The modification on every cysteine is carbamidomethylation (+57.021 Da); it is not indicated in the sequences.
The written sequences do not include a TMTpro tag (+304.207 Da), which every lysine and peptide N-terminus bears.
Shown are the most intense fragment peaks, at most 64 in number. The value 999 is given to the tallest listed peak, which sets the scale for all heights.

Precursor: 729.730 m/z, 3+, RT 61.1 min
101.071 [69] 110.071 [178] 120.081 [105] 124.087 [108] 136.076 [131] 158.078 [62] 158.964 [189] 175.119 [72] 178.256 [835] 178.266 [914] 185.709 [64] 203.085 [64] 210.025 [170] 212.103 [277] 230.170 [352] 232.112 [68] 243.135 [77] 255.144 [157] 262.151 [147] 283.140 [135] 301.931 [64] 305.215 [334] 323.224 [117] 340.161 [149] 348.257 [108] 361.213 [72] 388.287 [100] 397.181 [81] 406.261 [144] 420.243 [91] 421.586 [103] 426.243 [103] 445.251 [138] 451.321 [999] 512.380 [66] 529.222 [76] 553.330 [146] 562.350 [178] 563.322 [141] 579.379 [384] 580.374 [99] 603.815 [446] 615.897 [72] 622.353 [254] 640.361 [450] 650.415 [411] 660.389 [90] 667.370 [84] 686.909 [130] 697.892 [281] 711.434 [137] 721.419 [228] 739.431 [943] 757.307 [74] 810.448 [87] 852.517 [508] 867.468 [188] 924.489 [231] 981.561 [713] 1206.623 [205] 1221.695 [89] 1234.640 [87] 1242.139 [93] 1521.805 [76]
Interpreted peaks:
451.321: y1 +K
579.379: y2 +Q
650.415: y3 +A
810.448: y4 +C
867.468: y5 +G
924.489: y6 +G
1206.623: y10
603.815: y10²⁺
406.261: b1 +T
553.330: b2 +F
640.361: b3 +S
739.431: b4 +V
852.517: b5 +L
981.561: b6 +E
562.350: y2-NH3
622.353: b3-H2O
721.419: b4-H2O
711.434: a4
212.103: int PGG
243.135: int LE
283.140: int PGGA
340.161: int PGGAG
397.181: int PGGAGG
101.071: imm. Q
120.081: imm. F
305.215: tag ion
Interpretation: TFSVLEPGGAGGCAQK
Estimated confidence: 0.99
Competing matches: none
Modified residues: only the fixed ones; Formula: C83[13C]14H157N21[15N]4O29S; Share of listed intensity explained: 57%; Bond coverage: 12 of 15; Protein's organism: Mus musculus; Measured neutral mass: 2186.168 Da; Stretches of unproven order: P7-A10

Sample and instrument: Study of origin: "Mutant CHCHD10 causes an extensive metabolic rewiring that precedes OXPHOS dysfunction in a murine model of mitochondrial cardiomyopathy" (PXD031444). Sample source (organism): Mus musculus. Recorded for this sample: material: heart. Cleavage enzyme: trypsin. Setup: Orbitrap Fusion Lumos, HCD.